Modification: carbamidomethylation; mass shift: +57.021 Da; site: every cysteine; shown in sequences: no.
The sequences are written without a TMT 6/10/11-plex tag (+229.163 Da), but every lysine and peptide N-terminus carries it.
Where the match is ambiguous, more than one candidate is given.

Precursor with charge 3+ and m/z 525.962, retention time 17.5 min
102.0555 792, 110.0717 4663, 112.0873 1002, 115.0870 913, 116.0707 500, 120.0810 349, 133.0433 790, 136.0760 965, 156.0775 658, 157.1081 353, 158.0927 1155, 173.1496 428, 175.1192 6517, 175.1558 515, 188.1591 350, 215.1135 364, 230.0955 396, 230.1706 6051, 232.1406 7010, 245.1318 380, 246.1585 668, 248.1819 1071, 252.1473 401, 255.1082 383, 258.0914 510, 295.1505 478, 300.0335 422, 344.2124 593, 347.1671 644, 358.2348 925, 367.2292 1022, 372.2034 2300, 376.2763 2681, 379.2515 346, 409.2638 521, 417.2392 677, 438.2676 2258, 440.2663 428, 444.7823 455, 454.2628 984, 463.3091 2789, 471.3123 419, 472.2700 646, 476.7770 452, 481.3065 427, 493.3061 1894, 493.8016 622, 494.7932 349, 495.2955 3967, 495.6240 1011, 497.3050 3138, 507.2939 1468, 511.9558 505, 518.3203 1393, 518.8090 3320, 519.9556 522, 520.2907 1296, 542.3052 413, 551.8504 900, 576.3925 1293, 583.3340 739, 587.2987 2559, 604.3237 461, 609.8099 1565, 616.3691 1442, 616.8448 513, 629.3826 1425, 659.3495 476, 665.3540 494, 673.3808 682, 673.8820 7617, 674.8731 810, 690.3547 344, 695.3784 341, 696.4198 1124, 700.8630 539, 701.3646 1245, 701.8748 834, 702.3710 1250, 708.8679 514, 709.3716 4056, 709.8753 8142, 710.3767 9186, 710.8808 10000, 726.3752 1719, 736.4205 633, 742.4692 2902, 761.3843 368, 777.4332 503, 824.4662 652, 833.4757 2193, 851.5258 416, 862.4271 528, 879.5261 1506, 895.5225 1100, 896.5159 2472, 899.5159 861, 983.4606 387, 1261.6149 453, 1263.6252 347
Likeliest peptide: NQDRPCLSK, 99%
Mods: only the fixed ones
Chemical formula: C60[13C]8H116N18[15N]2O20S
Monoisotopic mass: 1574.8605 Da
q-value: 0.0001
Protein match: Ceramide synthase 4 (Cers4, A0ABK0LSK3)
Position in protein: 142-150
Precursor neutral mass: 1574.864 Da
Residues whose order the peaks leave open: none
Annotated peaks:
  376.2763 y1
  463.3091 y2
  576.3925 y3
  736.4205 y4
  833.4757 y5
  417.2392 y5^2
  495.2955 y6^2
  616.8448 y8^2
  344.2124 b1
  472.2700 b2
  587.2987 b3
  372.2034 b4^2
  454.2628 b2-H2O
  726.3752 b4-NH3
  983.4606 b6-NH3
  519.9556 parent-H2O^3
  520.2907 parent-NH3^3
  112.0873 R-NH3 immonium
  133.0433 C(cam) immonium
  230.1706 intact tag

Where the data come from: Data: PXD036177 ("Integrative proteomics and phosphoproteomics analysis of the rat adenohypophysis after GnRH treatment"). Sample: Rattus norvegicus. The peptides come from proteins digested with trypsin. Instrument = Q Exactive HF; fragmentation = HCD.